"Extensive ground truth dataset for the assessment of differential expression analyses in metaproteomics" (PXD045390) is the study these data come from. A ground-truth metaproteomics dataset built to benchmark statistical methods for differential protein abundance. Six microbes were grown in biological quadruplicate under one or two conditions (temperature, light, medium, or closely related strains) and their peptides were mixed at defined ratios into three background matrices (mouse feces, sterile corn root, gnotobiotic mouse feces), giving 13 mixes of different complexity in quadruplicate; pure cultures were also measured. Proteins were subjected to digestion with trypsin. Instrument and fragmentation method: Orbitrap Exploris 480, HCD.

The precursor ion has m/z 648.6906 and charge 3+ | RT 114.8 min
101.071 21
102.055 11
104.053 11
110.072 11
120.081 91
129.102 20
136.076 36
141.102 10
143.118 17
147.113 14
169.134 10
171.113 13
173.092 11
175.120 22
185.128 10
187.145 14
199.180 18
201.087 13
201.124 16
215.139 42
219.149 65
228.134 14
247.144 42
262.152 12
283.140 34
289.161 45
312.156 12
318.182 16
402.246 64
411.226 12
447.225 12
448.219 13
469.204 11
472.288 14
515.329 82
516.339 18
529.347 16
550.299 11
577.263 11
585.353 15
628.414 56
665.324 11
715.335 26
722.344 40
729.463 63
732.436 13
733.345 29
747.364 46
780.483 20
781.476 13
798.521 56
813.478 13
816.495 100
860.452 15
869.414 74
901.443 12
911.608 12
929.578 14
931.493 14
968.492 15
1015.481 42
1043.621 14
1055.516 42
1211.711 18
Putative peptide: FVAEGGTAPANLSTLIIGGR (high)
Modifications: none
Molecular formula: C86H142N24O27
Calculated mass: 1943.0476 Da
Precursor error: +1.2 ppm
Explained intensity: 59%
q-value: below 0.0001
Neutral mass: 1943.050 Da
Interpreted peaks:
175.120: y1
289.161: y3
402.246: y4
515.329: y5
628.414: y6
729.463: y7
816.495: y8
929.578: y9
1043.621: y10
1211.711: y12
247.144: b2
318.182: b3
447.225: b4
733.345: b8
901.443: b10
1015.481: b11
715.335: b8-H2O
219.149: a2
143.118: int(VA-CO)
171.113: int(VA)
173.092: int(TA)
187.145: int(TL-CO)
201.087: int(AE)
201.124: int(LS)
215.139: int(TL)
228.134: int(NL)
283.140: int(PAN)
102.055: imm(E)
120.081: imm(F)